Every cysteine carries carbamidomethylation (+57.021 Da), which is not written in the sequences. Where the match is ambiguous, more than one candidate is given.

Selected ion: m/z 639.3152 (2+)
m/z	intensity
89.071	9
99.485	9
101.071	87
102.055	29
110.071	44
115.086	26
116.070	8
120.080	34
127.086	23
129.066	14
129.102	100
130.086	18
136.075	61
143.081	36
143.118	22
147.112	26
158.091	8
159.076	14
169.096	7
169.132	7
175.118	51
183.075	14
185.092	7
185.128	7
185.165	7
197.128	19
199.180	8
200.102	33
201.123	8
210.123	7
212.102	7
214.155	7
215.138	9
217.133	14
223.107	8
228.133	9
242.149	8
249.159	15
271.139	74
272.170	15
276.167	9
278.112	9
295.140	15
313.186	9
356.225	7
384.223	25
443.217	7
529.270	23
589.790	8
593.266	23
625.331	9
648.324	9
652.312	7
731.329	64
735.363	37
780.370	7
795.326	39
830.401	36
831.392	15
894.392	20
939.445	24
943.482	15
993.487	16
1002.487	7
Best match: AAQLVSDAAEM[+15.9949]R
Confidence in the match: 90%
PTMs: oxidation on M11 | Elemental formula: C51H88N16O20S | Precursor error: +6.0 ppm | Share of listed intensity explained: 44% | Protein: CAP-Gly domain-containing protein (PHATR_46726, B5Y3L1) | Location: 673-684 | Organism: Phaeodactylum tricornutum
Matched peaks: 175.118 is y1+; 593.266 is y5+; 795.326 is y7+; 894.392 is y8+; 143.081 is b2+; 271.139 is b3+; 384.223 is b4+; 158.091 is y1-NH3+; 529.270 is y5-CH4SO+; 731.329 is y7-CH4SO+; 830.401 is y8-CH4SO+; 943.482 is y9-CH4SO+; 939.445 is b10-NH3+; 115.086 is a2+; 356.225 is a4+; 313.186 is internal AQL; 101.071 is Q immonium; 102.055 is E immonium

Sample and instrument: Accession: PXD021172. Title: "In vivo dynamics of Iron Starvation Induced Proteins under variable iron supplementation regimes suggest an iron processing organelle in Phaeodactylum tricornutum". The sample analysed here came from Phaeodactylum tricornutum. Sample details: material: cells. The proteins were cleaved with trypsin. MS/MS acquired on Q Exactive Plus.